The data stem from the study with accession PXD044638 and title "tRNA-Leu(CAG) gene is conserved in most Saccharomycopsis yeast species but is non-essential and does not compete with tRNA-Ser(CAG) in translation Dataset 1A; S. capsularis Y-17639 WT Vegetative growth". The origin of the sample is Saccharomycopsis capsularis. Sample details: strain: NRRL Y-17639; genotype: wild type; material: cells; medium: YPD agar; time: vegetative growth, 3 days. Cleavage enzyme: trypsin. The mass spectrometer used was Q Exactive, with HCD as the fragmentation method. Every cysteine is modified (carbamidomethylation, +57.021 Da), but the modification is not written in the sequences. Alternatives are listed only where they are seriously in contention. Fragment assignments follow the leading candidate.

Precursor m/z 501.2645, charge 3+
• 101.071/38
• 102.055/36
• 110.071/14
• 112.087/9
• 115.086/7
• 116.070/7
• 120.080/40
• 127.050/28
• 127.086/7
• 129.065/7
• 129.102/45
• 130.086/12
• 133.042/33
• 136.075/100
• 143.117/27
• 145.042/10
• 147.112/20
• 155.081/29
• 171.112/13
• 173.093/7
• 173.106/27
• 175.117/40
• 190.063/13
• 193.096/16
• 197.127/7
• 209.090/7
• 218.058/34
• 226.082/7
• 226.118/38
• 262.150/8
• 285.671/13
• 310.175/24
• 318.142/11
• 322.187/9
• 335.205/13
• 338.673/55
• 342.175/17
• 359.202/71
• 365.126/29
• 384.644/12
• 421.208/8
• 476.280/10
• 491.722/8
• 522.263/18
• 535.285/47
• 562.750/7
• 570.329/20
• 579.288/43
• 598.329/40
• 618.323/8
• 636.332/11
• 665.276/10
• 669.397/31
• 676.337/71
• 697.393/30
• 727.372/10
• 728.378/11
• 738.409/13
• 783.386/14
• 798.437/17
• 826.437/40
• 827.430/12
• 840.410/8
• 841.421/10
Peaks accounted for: 175.117 = y1 | 262.150 = y2 | 359.202 = y3 | 522.263 = y4 | 579.288 = y5 | 676.337 = y6 | 338.673 = y6^2 | 598.329 = b6 | 697.393 = b7 | 826.437 = b8 | 342.175 = y3-NH3 | 129.102 = a2 | 570.329 = a6 | 669.397 = a7 | 798.437 = a8 | 127.086 = PG-CO internal | 143.117 = VA-CO internal | 155.081 = PG internal | 171.112 = VA internal | 318.142 = PGY internal | 102.055 = imm. E | 112.087 = imm. R-NH3 | 136.075 = imm. Y
First choice: VGDRVAVEPGYPSR
Estimated confidence: near certain
Modified residues: none; Elemental formula: C65H104N20O21; Mass error: +2.1 ppm; Share of listed intensity explained: 54%; Cleavages seen: 8 of 13; Protein match: L-iditol 2-dehydrogenase (DASC09_026780, A0AAV5QMF9); Neutral mass: 1500.772 Da; Order taken from the database: V1-A6